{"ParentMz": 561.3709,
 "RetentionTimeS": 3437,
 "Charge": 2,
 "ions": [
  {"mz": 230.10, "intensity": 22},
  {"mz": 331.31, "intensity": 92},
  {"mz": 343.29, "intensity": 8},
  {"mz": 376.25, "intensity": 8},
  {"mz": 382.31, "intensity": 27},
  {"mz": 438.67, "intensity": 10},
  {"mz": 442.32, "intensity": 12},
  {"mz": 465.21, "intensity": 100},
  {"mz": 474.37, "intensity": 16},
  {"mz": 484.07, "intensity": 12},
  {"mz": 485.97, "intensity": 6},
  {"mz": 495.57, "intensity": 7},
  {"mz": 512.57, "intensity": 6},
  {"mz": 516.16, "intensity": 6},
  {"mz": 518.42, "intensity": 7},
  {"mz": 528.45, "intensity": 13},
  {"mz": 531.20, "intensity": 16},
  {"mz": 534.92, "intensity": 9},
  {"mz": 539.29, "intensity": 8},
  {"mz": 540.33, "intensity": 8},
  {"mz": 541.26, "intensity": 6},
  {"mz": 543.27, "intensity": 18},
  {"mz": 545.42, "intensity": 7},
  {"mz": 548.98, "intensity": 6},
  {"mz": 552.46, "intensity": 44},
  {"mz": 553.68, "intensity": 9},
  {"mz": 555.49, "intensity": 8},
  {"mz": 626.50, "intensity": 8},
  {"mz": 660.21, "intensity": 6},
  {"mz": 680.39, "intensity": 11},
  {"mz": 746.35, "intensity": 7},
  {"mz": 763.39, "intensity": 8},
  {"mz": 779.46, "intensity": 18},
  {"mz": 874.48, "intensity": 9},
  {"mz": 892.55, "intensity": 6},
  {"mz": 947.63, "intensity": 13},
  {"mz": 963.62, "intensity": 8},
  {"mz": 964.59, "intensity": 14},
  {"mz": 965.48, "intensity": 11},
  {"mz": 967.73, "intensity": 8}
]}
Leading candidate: [TMT6plex]-LVLAHLAR, probability 0.99
Monoisotopic mass: 1120.7284 Da | Share of listed intensity explained: 28% | Backbone bonds with an ion: 6 of 7 | Protein's organism: Homo sapiens | Observed mass: 1120.727 Da
Fragment ions: 343.29 [b1], 382.31 [b5++], 442.32 [b2], 474.37 [b7++], 552.46 [precursor-H2O++], 555.49 [b3], 626.50 [b4], 680.39 [y6], 763.39 [b5], 779.46 [y7], 947.63 [b7]

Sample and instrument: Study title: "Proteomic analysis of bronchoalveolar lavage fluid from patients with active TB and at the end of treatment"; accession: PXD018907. The sample was sourced from Homo sapiens. Exploratory study of the host proteome in bronchoalveolar lavage fluid supernatant from tuberculosis patients, comparing active pretreatment TB cases with clinically cured patients at the end of standard 6-month therapy (one of whom later relapsed). All ten patient samples were multiplexed in a single TMT 10-plex set and fractionated into 10 fractions before LC-MS. Recorded for this sample: material: bronchoalveolar lavage fluid supernatant; mixed groups: active TB pretreatment and end of treatment in one TMT set; extract: albumin and IgG depleted, C18 StageTip fractionated peptides; fraction: fraction 10. The protein sample was treated with trypsin for digestion. Fragmentation was carried out by CID, with Orbitrap Fusion Lumos as the instrument. Fragments were measured at unit resolution, so match them within 0.5 m/z.